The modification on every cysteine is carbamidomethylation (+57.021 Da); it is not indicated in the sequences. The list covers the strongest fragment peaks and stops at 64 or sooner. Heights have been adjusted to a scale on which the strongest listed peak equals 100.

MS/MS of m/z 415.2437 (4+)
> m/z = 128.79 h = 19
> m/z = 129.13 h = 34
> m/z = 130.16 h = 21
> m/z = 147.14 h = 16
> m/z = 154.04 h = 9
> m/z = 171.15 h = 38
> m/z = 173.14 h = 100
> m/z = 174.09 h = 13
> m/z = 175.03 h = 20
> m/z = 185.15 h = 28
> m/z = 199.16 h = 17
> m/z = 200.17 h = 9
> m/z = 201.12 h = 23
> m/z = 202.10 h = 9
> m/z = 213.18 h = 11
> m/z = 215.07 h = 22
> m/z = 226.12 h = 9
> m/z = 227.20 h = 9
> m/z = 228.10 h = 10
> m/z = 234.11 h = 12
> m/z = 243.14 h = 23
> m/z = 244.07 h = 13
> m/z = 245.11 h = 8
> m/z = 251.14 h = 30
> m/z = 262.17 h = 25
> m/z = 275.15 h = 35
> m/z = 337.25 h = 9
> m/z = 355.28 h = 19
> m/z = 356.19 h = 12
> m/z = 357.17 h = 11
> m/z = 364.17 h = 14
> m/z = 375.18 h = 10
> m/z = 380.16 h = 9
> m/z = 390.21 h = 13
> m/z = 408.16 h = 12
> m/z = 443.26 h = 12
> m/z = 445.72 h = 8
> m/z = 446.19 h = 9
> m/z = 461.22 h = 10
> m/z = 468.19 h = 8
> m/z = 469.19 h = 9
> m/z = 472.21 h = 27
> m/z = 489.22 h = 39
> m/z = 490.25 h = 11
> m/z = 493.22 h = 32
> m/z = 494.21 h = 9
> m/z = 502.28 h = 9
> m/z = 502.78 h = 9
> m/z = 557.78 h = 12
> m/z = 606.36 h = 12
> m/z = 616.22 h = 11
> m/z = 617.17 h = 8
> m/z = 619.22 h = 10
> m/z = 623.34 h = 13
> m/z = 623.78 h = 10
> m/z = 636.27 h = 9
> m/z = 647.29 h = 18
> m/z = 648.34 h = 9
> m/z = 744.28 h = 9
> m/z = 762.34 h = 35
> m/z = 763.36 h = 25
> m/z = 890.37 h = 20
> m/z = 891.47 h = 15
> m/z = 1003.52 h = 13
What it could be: {"VISLLEIKDWADKK": "99%"}
Modifications: none; Precursor mass error: +0.4 ppm; Share of listed intensity explained: 30%; Species: Trichodesmium erythraeum; Residues the ladder does not order: V1-I2, S3-L4, L5-E6
Interpreted peaks: 275.15: y2 | 762.34: y6 | 129.13: y1-H2O | 493.22: y8-H2O^2 | 185.15: a2 | 890.37: y7 | 647.29: y5 | 147.14: y1 | 1003.52: y8 | 623.34: y10^2 | 390.21: y3 | 443.26: y4-H2O | 213.18: b2 | 461.22: y4 | 744.28: y6-H2O | 648.34: y5+i | 502.78: y8^2 | 446.19: y7^2

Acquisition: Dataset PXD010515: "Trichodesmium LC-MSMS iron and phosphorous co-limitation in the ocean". Organism of origin: Trichodesmium erythraeum IMS101. Sample conditions: strain: IMS101. The sample was digested using trypsin. Data acquired on Orbitrap Fusion. Fragment tolerance: 0.5 m/z.